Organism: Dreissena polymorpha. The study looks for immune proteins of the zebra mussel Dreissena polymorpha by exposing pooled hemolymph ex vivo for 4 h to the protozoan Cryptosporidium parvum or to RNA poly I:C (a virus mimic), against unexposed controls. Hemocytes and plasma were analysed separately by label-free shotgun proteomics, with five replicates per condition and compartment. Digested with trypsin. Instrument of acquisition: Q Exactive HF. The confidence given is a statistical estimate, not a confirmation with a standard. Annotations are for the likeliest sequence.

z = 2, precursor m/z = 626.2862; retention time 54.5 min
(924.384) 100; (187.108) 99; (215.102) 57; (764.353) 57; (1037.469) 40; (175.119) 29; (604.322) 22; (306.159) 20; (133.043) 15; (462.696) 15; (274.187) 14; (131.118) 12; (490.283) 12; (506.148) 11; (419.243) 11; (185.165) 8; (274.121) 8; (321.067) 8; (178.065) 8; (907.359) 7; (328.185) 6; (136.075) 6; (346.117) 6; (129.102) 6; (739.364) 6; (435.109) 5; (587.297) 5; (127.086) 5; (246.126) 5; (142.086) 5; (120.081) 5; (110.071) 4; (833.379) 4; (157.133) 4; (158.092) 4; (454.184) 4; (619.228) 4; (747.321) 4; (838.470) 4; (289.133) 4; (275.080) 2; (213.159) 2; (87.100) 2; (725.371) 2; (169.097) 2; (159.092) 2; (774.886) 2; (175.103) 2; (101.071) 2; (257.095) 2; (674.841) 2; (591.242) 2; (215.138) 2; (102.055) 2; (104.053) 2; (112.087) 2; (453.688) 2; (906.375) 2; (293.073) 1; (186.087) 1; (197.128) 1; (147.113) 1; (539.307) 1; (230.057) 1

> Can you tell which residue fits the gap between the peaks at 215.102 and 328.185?
The gap equals 113.083 and corresponds to leucine or isoleucine (L/I), which has a residue mass of 113.084.

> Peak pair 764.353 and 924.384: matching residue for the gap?
The interval measures 160.031 and matches cysteine (C) with carbamidomethylation, residue mass 160.031.

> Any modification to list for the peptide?
Yes. On the peptide: carbamidomethylation on C4 and carbamidomethylation on C5.

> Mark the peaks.
y7 924.384, a2 187.108, b2 215.102, y6 764.353, y8 1037.469, y1 175.119, y5 604.322, y2 306.159, imm. C(cam) 133.043, y7²⁺ 462.696, y4 490.283, C(cam)C(cam)NA internal 506.148, y3 419.243, VI-CO internal 185.165, IC(cam) internal 274.121, C(cam)C(cam) internal 321.067, y7-NH3 907.359, b3 328.185, C(cam)NA internal 346.117, C(cam)C(cam)N internal 435.109, y5-NH3 587.297, IC(cam)-CO internal 246.126, y1-NH3 158.092, y7-NH3²⁺ 454.184, y6-NH3 747.321, y2-NH3 289.133, C(cam)N internal 275.080, VI internal 213.159, imm. M 104.053, imm. R-NH3 112.087, C(cam)C(cam)-CO internal 293.073, NA internal 186.087

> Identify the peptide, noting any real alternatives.
DVIC(cam)C(cam)NAIMR
Confidence: 99%

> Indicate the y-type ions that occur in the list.
y1, y2, y3, y4, y5, y6, y7 and y8.

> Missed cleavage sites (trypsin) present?
No, none.